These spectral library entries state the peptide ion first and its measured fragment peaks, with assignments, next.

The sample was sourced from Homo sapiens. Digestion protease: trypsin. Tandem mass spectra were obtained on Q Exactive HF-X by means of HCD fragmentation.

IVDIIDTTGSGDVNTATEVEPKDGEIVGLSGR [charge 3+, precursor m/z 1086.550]
227.175: 7 int(II) / 229.118: 15 int(DI) / 232.141: 5 y2 / 287.132: 8 int(NTA) /
319.171: 9 y3 / 328.186: 100 b3 / 339.164: 5 / 342.200: 11 int(DII) /
346.159: 8 / 413.275: 36 a4 / 441.270: 52 b4 / 455.280: 6 /
457.230: 5 int(DIID) / 474.219: 26 / 489.279: 12 y5 / 554.351: 8 b5 /
556.292: 5 / 569.287: 5 / 587.303: 39 / 588.340: 7 y6 /
614.327: 7 y12²⁺ / 657.339: 6 / 669.363: 10 / 686.372: 32 /
815.412: 12 / 886.404: 7 / 886.916: 13 / 887.496: 16 y9 /
888.482: 7 / 975.999: 5 / 986.486: 7 y19²⁺ / 1016.475: 5 /
1036.024: 11 y20²⁺ / 1036.540: 13 / 1069.453: 9 / 1094.039: 6 /
1122.063: 19 y22²⁺ / 1165.575: 13 y23²⁺ / 1182.515: 5 / 1194.089: 44 y24²⁺ /
1227.660: 37 y12 / 1235.589: 5 y25-H2O²⁺ / 1244.611: 27 y25²⁺ / 1282.123: 6 /
1286.616: 7 y26-NH3²⁺ / 1295.133: 20 y26²⁺ / 1343.630: 10 y27-H2O²⁺ / 1346.643: 10 /
1352.627: 43 y27²⁺ / 1356.710: 15 y13 / 1357.690: 9 / 1400.660: 7 y28-NH3²⁺ /
1409.198: 24 y28²⁺ / 1409.670: 30 / 1410.650: 8 / 1455.755: 8 y14 /
1523.721: 7 / 1584.798: 5 y15 / 1685.833: 9 / 1756.865: 6 /
1772.801: 5 / 1854.641: 5 / 1855.313: 5 / 1856.021: 5
Reliability: secure, 98%

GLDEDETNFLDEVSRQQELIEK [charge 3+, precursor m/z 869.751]
181.059: 7 / 185.055: 8 / 199.071: 7 / 201.123: 8 int(LD-CO) /
214.154: 7 / 215.138: 7 / 217.081: 39 int(DE-CO) / 229.117: 13 int(LD) /
240.133: 12 / 245.076: 82 int(DE) / 258.144: 32 a3 / 276.155: 46 y2 /
286.139: 77 b3 / 300.697: 6 / 302.097: 7 / 352.147: 8 /
360.104: 36 int(DED) / 387.185: 12 a4 / 389.240: 25 y3 / 415.180: 12 b4 /
485.282: 8 / 489.144: 8 int(DEDE) / 502.321: 22 y4 / 512.195: 10 b5-H2O /
530.207: 9 b5 / 565.809: 7 y9²⁺ / 607.236: 8 / 631.360: 9 y5 /
679.861: 14 y11²⁺ / 737.381: 28 y12²⁺ / 776.392: 7 / 793.914: 43 y13²⁺ /
801.362: 8 / 846.390: 9 / 847.402: 11 / 867.454: 42 y14²⁺ /
924.478: 58 y15²⁺ / 966.500: 15 y16-NH3²⁺ / 975.000: 96 y16²⁺ / 1006.484: 6 /
1006.979: 23 / 1025.010: 9 / 1030.502: 14 y17-H2O²⁺ / 1039.520: 64 y17²⁺ /
1085.512: 7 / 1088.018: 10 y18-H2O²⁺ / 1088.517: 17 y18-NH3²⁺ / 1089.504: 12 /
1097.038: 100 y18²⁺ / 1130.596: 14 y9 / 1152.565: 16 y19-H2O²⁺ / 1153.533: 12 /
1161.566: 47 y19²⁺ / 1162.053: 49 / 1166.546: 6 b20²⁺ / 1198.579: 7 /
1210.042: 14 / 1210.567: 15 y20-NH3²⁺ / 1219.072: 97 y20²⁺ / 1358.686: 7 /
1473.726: 9 y12 / 1474.754: 7 / 1587.790: 7 / 1691.715: 7
Reliability: secure, 99%

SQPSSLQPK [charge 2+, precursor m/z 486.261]
70.066: 32 P immonium / 72.081: 32 / 74.061: 5 / 84.046: 12 Q-NH3 immonium /
84.081: 73 K-NH3 immonium / 86.097: 42 L/I immonium / 87.056: 5 / 88.040: 5 /
96.082: 4 / 101.071: 13 Q immonium / 101.108: 7 K immonium / 102.055: 8 /
102.092: 12 / 105.066: 63 / 110.071: 21 / 120.081: 4 /
129.102: 100 y1-H2O / 130.086: 32 y1-NH3 / 136.075: 10 / 140.779: 4 /
147.113: 50 y1 / 157.096: 6 / 158.093: 4 / 171.112: 5 /
175.119: 17 / 175.558: 4 / 181.060: 21 / 185.091: 9 /
186.123: 9 / 188.102: 6 a2 / 198.086: 7 b2-H2O / 199.071: 12 b2-NH3 /
204.134: 15 / 216.097: 43 b2 / 228.135: 12 / 237.133: 5 /
240.133: 5 / 244.165: 16 y2 / 255.143: 4 / 260.195: 12 /
274.186: 6 / 294.657: 5 / 300.651: 4 / 305.182: 8 /
357.214: 4 / 378.715: 24 y7²⁺ / 385.255: 5 / 386.699: 7 /
419.957: 4 / 422.741: 7 / 464.929: 9 / 465.262: 8 /
477.162: 4 / 477.661: 5 / 477.735: 11 / 478.778: 17 /
513.262: 10 int(PSSLQ) / 541.307: 6 / 572.335: 8 y5 / 588.307: 6 /
659.374: 5 y6 / 756.423: 34 y7 / 845.460: 10 / 860.424: 4
Reliability: secure, 99%